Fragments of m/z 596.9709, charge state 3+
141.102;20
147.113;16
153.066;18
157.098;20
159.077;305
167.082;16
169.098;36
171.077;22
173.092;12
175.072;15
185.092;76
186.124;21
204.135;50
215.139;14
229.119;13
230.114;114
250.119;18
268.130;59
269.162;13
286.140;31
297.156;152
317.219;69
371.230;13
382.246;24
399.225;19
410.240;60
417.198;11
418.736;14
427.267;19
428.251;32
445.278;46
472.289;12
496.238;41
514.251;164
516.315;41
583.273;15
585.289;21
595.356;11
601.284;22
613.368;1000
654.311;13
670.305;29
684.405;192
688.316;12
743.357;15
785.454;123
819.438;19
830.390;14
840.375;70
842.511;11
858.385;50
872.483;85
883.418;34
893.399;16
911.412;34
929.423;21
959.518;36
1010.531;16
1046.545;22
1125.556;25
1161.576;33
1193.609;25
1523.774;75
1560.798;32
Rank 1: SAAPSTLDSSSTAPAQLGK, almost certain
Mods: none; Calculated mass: 1787.8901 Da; Order not fixed by the main ion series: S1-A2, P4-L7
Fragment assignments: 613.368 (y6), 159.077 (b2), 684.405 (y7), 514.251 (int(PSTLD)), 297.156 (int(PAQ)), 785.454 (y8), 230.114 (b3), 872.483 (y9), 185.092 (int(PS)), 317.219 (y3), 410.240 (int(PAQL)), 268.130 (int(PST-H2O)), 204.135 (y2), 445.278 (y4), 516.315 (y5), 169.098 (int(AP)), 959.518 (y10), 1161.576 (y12), 428.251 (y4-NH3), 286.140 (int(PST)), 1046.545 (y11), 601.284 (int(PSTLDS)), 186.124 (y2-H2O), 141.102 (int(AP-CO)), 157.098 (int(PS-CO)), 399.225 (int(PSTL)), 427.267 (y4-H2O), 167.082 (int(PS-H2O)), 147.113 (y1), 743.357 (b8), 175.072 (int(SS)), 215.139 (int(TL)), 830.390 (b9), 229.119 (int(LD)), 173.092 (int(TA)), 417.198 (int(STLD))

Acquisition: Source organism: Mus musculus. Conditions of this sample: material: RNA pull-down eluate from differentiated neuronal cell lysate; extract: desthiobiotinylated RNA affinity purification. enzyme=trypsin. The instrument used was Q Exactive HF. Fragments with a clear isotope pattern were recalculated as singly charged ions.